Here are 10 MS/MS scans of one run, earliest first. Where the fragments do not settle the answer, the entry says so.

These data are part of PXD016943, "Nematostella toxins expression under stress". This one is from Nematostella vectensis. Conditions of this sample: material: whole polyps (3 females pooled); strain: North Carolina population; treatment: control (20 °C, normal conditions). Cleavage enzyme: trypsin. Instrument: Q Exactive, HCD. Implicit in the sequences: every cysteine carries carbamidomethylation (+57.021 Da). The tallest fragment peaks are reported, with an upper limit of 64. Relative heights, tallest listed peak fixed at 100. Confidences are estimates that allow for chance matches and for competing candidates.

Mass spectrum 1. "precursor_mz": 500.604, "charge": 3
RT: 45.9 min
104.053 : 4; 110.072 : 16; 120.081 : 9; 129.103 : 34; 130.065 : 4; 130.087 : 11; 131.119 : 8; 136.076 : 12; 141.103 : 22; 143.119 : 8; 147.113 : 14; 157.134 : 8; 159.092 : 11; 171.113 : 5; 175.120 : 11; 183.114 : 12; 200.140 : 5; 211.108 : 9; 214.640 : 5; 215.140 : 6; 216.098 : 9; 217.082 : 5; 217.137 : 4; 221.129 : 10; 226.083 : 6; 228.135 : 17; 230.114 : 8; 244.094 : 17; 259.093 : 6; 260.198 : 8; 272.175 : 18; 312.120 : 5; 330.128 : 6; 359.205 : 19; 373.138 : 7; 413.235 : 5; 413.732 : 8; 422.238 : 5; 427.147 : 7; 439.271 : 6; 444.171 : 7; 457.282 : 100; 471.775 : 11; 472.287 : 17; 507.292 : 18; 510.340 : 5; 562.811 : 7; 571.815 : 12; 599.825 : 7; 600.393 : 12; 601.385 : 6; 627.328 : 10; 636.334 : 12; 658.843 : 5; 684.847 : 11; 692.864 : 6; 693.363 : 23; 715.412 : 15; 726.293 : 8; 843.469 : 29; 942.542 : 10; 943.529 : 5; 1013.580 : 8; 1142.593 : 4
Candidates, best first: {"INEEAVQDKLSPR picked at isotope +1": "confident"}
Share of listed intensity explained: 43%
Precursor neutral mass: 1498.790 Da (M+1 peak)
Matched peaks: 175.120 y1 | 200.140 a2 | 211.108 b2-NH3 | 228.135 b2 | 272.175 y2 | 312.120 int(EEA-H2O) | 330.128 int(EEA) | 359.205 y3 | 373.138 int(NEE) | 413.235 y7-H2O^2 | 413.732 y7-NH3^2 | 422.238 y7^2 | 444.171 int(NEEA) | 471.775 y8^2 | 472.287 y4 | 507.292 y9^2 | 562.811 y10-H2O^2 | 571.815 y10^2 | 600.393 y5 | 627.328 y11-H2O^2 | 636.334 y11^2 | 684.847 y12-NH3^2 | 693.363 y12^2 | 715.412 y6 | 843.469 y7 | 942.542 y8 | 1013.580 y9

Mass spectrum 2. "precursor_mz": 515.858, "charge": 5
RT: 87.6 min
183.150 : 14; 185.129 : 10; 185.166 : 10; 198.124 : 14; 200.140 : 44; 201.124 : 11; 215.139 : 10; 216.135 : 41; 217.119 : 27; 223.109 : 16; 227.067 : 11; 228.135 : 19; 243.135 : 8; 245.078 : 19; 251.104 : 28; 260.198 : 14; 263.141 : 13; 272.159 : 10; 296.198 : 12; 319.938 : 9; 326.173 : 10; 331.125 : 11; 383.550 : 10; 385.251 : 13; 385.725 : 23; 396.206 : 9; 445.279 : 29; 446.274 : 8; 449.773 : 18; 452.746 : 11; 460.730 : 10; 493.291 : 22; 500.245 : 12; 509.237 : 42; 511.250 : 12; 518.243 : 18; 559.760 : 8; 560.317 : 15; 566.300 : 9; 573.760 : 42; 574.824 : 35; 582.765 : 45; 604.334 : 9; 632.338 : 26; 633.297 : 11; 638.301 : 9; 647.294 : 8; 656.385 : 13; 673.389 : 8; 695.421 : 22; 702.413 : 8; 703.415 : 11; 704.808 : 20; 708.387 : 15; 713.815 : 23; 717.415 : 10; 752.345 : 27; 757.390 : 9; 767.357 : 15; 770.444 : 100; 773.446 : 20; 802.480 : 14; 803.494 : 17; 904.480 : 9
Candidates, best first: {"EDYKDRIDEFDYSKPLDGQIK picked at isotope +1": "confident"}
Share of listed intensity explained: 56%
Precursor neutral mass: 2574.254 Da (M+1 peak)
Matched peaks: 198.124 int(SK-H2O) | 216.135 int(SK) | 223.109 int(YS-CO) | 227.067 b2-H2O | 245.078 b2 | 251.104 int(YS) | 260.198 y2 | 326.173 int(PLD) | 383.550 y10^3 | 385.725 y7^2 | 445.279 y4 | 449.773 y8^2 | 460.730 b7^2 | 493.291 y9^2 | 509.237 b8-H2O^2 | 511.250 int(PLDGQ) | 518.243 b8^2 | 573.760 b9-H2O^2 | 574.824 y10^2 | 582.765 b9^2 | 632.338 y11^2 | 647.294 b10-H2O^2 | 673.389 y6 | 704.808 b11-H2O^2 | 713.815 b11^2 | 770.444 y7

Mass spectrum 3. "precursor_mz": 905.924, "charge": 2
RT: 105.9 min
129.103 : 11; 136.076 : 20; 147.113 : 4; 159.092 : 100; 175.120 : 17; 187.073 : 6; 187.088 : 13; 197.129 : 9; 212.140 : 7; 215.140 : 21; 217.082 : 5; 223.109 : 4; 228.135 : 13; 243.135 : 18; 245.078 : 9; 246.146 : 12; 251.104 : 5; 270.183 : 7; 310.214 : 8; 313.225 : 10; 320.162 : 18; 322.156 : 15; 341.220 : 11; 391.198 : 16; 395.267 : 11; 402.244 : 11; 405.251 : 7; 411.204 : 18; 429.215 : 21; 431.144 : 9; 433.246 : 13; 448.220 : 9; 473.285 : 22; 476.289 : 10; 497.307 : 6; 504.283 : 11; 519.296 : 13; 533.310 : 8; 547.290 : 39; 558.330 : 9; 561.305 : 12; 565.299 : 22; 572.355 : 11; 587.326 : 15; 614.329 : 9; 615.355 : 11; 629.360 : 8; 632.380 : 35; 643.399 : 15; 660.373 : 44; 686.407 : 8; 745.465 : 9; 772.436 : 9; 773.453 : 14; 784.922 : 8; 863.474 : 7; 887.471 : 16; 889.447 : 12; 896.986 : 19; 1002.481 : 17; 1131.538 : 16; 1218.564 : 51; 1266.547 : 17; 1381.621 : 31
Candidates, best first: {"ELWYSEDDEAVANLR picked at isotope +1": "confident"}
Share of listed intensity explained: 46%
Precursor neutral mass: 1809.833 Da (M+1 peak)
Matched peaks: 136.076 immonium Y | 159.092 immonium W | 175.120 y1 | 215.140 a2 | 217.082 int(SE) | 223.109 int(YS-CO) | 228.135 int(NL) | 243.135 b2 | 245.078 int(ED) | 251.104 int(YS) | 402.244 y3 | 411.204 b3-H2O | 429.215 b3 | 431.144 int(DDEA) | 473.285 y4 | 572.355 y5 | 643.399 y6 | 772.436 y7 | 887.471 y8 | 1002.481 y9 | 1131.538 y10 | 1218.564 y11 | 1381.621 y12

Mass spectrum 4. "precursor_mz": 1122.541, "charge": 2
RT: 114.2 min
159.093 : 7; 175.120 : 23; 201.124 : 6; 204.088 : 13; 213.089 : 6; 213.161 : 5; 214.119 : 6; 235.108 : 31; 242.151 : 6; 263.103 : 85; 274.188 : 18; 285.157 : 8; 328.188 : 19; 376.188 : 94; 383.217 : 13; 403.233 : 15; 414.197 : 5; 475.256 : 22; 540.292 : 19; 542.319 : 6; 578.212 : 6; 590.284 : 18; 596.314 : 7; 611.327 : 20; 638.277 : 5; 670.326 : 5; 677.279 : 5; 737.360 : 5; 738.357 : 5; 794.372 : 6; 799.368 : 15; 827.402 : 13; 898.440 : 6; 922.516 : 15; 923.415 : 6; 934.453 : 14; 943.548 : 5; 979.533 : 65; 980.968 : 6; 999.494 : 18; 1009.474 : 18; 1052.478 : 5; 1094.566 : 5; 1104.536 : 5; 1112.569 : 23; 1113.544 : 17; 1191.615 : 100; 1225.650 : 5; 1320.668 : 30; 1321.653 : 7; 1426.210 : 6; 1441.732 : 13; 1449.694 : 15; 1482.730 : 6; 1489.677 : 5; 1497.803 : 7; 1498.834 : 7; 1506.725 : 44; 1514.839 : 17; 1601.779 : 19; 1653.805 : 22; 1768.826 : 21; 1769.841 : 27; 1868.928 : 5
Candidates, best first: {"DFLVDFGEEPDGPTLAHEVR picked at isotope +1": "confident"}
Share of listed intensity explained: 72%
Precursor neutral mass: 2243.067 Da (M+1 peak)
Matched peaks: 175.120 y1 | 213.089 int(PD) | 213.161 int(LV) | 235.108 a2 | 263.103 b2 | 274.188 y2 | 328.188 int(LVD) | 376.188 b3 | 403.233 y3 | 475.256 b4 | 540.292 y4 | 590.284 b5 | 596.314 y11^2 | 611.327 y5 | 737.360 b6 | 738.357 b6+i | 794.372 b7 | 827.402 y15^2 | 922.516 y8 | 923.415 b8 | 934.453 y17^2 | 979.533 y9 | 1094.566 y10 | 1191.615 y11 | 1320.668 y12 | 1449.694 y13 | 1506.725 y14 | 1653.805 y15 | 1768.826 y16 | 1769.841 y16+i

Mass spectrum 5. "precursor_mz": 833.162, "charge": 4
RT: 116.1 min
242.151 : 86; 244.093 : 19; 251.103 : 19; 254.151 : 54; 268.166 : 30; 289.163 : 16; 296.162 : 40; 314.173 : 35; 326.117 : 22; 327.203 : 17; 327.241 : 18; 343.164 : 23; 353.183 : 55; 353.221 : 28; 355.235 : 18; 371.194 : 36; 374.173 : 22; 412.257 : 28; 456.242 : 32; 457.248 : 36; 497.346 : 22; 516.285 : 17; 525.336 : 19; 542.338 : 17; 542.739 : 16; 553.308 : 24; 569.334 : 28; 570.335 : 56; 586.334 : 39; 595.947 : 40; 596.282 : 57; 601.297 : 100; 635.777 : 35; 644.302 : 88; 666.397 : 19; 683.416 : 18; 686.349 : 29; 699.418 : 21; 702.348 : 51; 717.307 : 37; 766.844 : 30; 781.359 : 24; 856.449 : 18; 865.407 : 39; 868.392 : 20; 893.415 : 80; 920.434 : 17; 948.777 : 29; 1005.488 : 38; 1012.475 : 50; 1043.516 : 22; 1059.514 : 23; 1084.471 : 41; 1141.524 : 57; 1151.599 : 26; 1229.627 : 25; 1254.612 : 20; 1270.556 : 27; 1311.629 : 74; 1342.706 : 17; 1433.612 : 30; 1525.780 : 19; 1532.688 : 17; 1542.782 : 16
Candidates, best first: {"EAIGLSEVRVDPFEPGVVYWSESHPEEGGR picked at isotope +2": "fairly confident"}
Share of listed intensity explained: 51%
Precursor neutral mass: 3328.619 Da (M+2 peak)
Matched peaks: 242.151 int(AIG) | 244.093 int(EGG) | 254.151 int(PGV) | 289.163 y3 | 296.162 b3-H2O | 314.173 b3 | 353.183 b4-H2O | 353.221 int(PGVV) | 355.235 int(AIGL) | 371.194 b4 | 374.173 int(PFE) | 516.285 int(PGVVY) | 542.739 y10^2 | 595.947 y16^3 | 596.282 y16^3+i | 635.777 y11^2 | 644.302 y6 | 717.307 y12^2 | 766.844 y13^2 | 781.359 y7 | 868.392 y8 | 893.415 y16^2 | 948.777 y25^3 | 1005.488 y27^3 | 1084.471 y10 | 1151.599 b11-H2O | 1270.556 y11 | 1433.612 y12 | 1532.688 y13 | 1542.782 b14

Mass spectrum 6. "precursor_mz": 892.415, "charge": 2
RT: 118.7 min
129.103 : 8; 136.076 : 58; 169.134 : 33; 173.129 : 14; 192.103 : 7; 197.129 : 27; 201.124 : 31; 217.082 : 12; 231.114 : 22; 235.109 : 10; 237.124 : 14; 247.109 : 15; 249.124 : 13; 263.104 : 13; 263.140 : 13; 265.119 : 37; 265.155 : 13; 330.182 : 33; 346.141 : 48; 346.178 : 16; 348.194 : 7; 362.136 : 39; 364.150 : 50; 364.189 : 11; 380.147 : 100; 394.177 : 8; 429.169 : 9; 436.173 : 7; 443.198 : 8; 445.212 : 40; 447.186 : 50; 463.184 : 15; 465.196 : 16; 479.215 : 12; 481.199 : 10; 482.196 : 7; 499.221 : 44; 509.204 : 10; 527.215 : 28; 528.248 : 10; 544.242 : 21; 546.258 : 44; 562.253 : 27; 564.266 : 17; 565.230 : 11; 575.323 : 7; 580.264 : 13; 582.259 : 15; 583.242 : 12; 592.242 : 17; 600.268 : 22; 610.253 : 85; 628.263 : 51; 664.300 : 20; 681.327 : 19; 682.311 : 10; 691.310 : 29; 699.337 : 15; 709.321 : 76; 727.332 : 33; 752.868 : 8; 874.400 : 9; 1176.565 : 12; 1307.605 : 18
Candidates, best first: {"YDPVMDAEAVDWIEK picked at isotope +3": "tentative"}
Precursor neutral mass: 1782.815 Da (M+3 peak)
Matched peaks: 129.103 y1-H2O | 136.076 immonium Y | 575.323 y4

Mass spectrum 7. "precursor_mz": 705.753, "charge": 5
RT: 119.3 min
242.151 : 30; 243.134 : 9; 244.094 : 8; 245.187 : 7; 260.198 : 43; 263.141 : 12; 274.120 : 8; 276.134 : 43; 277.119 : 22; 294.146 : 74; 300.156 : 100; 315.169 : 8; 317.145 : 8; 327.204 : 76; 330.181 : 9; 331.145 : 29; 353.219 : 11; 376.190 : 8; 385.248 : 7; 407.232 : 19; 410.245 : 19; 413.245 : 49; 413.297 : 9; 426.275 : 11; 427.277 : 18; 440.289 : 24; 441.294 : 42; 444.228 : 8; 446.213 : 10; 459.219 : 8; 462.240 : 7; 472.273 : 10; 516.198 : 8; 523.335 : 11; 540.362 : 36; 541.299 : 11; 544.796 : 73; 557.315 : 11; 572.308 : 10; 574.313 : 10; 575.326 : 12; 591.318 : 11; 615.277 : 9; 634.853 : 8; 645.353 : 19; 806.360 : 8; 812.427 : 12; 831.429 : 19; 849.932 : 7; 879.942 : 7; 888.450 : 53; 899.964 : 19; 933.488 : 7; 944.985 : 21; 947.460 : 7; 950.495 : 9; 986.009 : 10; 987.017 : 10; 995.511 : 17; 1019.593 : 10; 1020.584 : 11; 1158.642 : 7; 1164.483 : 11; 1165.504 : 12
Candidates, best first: {"GCFQEALKEGDGQLTLNSLIEHYKELEGSEK picked at isotope +2": "tentative"}
Precursor neutral mass: 3523.729 Da (M+2 peak)
Matched peaks: 459.219 b8-NH3^2 | 806.360 b7 | 831.429 y14^2 | 879.942 y15-NH3^2 | 888.450 y15^2 | 944.985 y16^2 | 987.017 y17-NH3^2 | 995.511 y17^2

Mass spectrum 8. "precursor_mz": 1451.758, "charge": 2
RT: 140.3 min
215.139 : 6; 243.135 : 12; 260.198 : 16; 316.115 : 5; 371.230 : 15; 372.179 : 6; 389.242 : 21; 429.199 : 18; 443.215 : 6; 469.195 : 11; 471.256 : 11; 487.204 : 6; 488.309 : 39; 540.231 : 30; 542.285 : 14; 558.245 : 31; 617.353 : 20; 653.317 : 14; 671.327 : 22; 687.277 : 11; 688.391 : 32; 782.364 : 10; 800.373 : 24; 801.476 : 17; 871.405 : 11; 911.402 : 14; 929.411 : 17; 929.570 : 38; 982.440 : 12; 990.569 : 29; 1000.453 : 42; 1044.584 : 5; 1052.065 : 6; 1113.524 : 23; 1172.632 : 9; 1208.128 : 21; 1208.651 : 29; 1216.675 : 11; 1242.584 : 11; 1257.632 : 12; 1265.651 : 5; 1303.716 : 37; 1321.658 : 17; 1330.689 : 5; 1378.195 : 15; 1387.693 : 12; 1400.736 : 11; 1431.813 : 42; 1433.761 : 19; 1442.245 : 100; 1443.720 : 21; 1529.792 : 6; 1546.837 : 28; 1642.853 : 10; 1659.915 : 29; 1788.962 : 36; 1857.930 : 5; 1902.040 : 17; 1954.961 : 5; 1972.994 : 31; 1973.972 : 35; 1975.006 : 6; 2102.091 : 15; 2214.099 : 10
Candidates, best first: {"ELEDALEEAIELDKSTADKLAEVELK picked at isotope +1": "confident"}
Share of listed intensity explained: 74%
Precursor neutral mass: 2901.501 Da (M+1 peak)
Matched peaks: 215.139 a2 | 243.135 b2 | 260.198 y2 | 316.115 int(EDA) | 371.230 y3-H2O | 372.179 b3 | 389.242 y3 | 429.199 int(LEDA) | 443.215 int(ALEE) | 469.195 b4-H2O | 487.204 b4 | 488.309 y4 | 540.231 b5-H2O | 558.245 b5 | 617.353 y5 | 653.317 b6-H2O | 671.327 b6 | 688.391 y6 | 782.364 b7-H2O | 800.373 b7 | 801.476 y7 | 911.402 b8-H2O | 929.411 b8 | 929.570 y8 | 982.440 b9-H2O | 1000.453 b9 | 1044.584 y9 | 1113.524 b10 | 1172.632 y21^2 | 1216.675 y11 | 1242.584 b11 | 1265.651 y23^2 | 1303.716 y12 | 1321.658 b24^2 | 1378.195 b25^2 | 1431.813 y13 | 1442.245 precursor-H2O^2 | 1529.792 y14-NH3 | 1546.837 y14 | 1659.915 y15 | 1788.962 y16 | 1857.930 b17 | 1902.040 y17 | 2214.099 b20

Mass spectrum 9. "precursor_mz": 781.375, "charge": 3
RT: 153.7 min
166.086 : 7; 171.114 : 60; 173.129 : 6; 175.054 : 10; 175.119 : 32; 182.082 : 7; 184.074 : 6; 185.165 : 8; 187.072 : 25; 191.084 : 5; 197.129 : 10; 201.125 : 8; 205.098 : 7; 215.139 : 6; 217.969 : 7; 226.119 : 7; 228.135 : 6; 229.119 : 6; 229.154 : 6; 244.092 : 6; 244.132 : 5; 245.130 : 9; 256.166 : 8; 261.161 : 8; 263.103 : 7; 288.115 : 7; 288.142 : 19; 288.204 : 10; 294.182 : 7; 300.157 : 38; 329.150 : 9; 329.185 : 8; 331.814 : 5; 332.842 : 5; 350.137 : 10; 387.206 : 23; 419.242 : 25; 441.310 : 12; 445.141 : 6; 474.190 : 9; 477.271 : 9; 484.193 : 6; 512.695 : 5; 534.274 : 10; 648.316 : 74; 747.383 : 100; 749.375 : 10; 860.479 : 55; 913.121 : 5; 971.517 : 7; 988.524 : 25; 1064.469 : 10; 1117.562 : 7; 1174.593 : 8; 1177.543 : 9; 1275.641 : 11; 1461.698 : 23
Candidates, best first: {"GLEMSDFVGETGEQLVNDMLR picked at isotope +2": "confident"}
Share of listed intensity explained: 63%
Precursor neutral mass: 2341.103 Da (M+2 peak)
Matched peaks: 171.114 b2 | 175.119 y1 | 187.072 int(GE) | 263.103 int(DF) | 288.204 y2 | 300.157 b3 | 350.137 int(SDF) | 419.242 y3 | 534.274 y4 | 648.316 y5 | 747.383 y6 | 860.479 y7 | 971.517 y8-NH3 | 988.524 y8 | 1117.562 y9 | 1174.593 y10 | 1275.641 y11 | 1461.698 y13

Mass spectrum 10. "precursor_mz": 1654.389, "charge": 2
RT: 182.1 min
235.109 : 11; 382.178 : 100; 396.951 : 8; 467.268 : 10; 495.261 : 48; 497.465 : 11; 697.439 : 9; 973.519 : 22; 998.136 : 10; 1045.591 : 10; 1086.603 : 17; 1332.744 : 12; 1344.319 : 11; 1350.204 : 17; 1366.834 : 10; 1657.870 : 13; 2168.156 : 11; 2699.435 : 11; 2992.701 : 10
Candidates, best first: {"SFFLLPGESLEQ[+0.9840]GIIQDVFVLGEDEGLILK picked at isotope +1": "tentative", "SFFLLPGESLEQGIIQ[+0.9840]DVFVLGEDEGLILK picked at isotope +1": "doubtful"}
Precursor neutral mass: 3306.763 Da (M+1 peak)
Matched peaks (first sequence): 235.109 b2 | 382.178 b3 | 467.268 a4 | 495.261 b4 | 973.519 y9 | 1086.603 y10 | 1332.744 y12 | 1350.204 y25^2 | 1657.870 y15-NH3 | 2699.435 y25